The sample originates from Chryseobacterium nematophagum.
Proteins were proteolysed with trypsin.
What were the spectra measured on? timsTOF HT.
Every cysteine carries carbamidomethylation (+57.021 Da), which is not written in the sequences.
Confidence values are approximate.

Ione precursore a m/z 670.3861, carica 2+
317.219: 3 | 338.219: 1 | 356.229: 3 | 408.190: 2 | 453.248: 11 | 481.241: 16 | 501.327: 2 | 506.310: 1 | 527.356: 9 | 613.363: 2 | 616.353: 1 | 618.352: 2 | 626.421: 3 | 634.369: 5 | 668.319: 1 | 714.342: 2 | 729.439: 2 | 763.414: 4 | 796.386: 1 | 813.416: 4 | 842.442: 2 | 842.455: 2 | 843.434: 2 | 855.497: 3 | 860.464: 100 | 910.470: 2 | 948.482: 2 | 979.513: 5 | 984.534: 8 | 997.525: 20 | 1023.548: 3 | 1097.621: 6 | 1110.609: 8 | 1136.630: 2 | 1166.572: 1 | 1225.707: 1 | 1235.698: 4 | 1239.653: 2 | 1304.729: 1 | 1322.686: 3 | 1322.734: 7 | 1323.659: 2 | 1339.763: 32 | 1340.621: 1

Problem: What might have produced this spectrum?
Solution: NKIENDVPIIGK (confidence 99%)

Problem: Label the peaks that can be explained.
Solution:
m/z 317.219: y3
m/z 338.219: b3-H2O
m/z 356.229: b3
m/z 527.356: y5
m/z 613.363: y11²⁺
m/z 626.421: y6
m/z 714.342: b6
m/z 796.386: b7-NH3
m/z 813.416: b7
m/z 855.497: y8
m/z 910.470: b8
m/z 984.534: y9
m/z 1023.548: b9
m/z 1097.621: y10
m/z 1136.630: b10
m/z 1225.707: y11
m/z 1339.763: parent
Likely interfering peptide: TELHPEGAIFAR [z=2] - b4 481.241, y4 506.310, y6 634.369, y7 763.414, y8 860.464, b9 948.482, y9 997.525, y10 1110.609, y11 1239.653